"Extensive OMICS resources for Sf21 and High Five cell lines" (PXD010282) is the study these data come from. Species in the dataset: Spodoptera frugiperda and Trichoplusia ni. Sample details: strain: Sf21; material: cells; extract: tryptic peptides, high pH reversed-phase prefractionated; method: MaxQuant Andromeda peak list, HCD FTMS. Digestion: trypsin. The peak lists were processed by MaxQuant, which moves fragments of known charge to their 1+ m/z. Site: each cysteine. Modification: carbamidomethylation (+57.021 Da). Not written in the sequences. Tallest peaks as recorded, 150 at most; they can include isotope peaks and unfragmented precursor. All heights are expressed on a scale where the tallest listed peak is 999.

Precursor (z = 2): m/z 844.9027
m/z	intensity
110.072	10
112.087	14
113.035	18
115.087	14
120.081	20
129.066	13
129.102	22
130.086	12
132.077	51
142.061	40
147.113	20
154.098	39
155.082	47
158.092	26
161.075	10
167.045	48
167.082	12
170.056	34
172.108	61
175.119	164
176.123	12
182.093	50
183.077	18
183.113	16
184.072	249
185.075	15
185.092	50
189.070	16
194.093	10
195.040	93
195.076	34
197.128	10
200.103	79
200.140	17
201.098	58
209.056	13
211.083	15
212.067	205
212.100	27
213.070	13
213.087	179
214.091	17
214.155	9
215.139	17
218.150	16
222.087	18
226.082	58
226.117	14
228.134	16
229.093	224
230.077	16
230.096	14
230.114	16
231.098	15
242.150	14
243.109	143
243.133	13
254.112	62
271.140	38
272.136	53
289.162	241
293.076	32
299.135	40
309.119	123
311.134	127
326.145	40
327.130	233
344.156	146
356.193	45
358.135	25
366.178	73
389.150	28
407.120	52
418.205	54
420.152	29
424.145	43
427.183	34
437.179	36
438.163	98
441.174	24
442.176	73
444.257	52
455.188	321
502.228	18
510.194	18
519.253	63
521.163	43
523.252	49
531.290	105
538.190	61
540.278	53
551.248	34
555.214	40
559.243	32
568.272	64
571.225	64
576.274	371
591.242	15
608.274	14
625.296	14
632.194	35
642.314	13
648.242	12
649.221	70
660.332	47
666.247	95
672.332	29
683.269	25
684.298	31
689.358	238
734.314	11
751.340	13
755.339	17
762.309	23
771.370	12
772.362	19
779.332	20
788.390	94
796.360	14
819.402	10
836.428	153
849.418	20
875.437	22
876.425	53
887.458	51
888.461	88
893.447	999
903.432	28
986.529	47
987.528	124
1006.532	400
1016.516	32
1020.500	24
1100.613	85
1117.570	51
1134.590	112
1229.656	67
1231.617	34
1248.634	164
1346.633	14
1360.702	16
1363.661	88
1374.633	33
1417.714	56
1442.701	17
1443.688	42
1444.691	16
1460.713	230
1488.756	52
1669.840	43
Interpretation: NNPDNQIGFLGTENR
Match confidence: 0.99
PTMs: none
Molecular formula: C70H109N23O26
Monoisotopic mass: 1687.7914 Da
Precursor error: -0.3 ppm
Explained intensity: 61%
Cleavages seen: 13 of 14
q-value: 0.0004
Precursor neutral mass: 1687.791 Da
Peak labels:
mz,ion
112.087,immonium R-17
120.081,immonium F
158.092,y1-17
175.119,y1
176.123,y1 iso1
185.092,internal PD-28
201.098,a2
211.083,b2-18
212.067,b2-17
213.070,b2-17 iso1
213.087,internal PD
214.091,internal PD iso1
214.155,internal QI-28
229.093,b2
230.077,internal DN
230.096,b2 iso1
231.098,internal TE
242.150,internal QI
243.109,internal NQ
272.136,y2-17
289.162,y2
309.119,b3-17
326.145,b3
327.130,internal NPD
356.193,internal NQI
358.135,internal DNQ
418.205,y3
424.145,b4-17
441.174,b4
455.188,internal PDNQ
502.228,y4-17
519.253,y4
538.190,b5-17
555.214,b5
559.243,y5-17
568.272,internal PDNQI
576.274,y5
625.296,internal PDNQIG
666.247,b6-17
672.332,y6-17
683.269,b6
689.358,y6
779.332,b7-17
796.360,b7
819.402,y7-17
836.428,y7
875.437,y8-18
876.425,y8-17
893.447,y8
1006.532,y9
1117.570,y10-17
1134.590,y10
1231.617,y11-17
1248.634,y11
1346.633,y12-17
1363.661,y12
1442.701,y13-18
1443.688,y13-17
1444.691,y13-17 iso1
1460.713,y13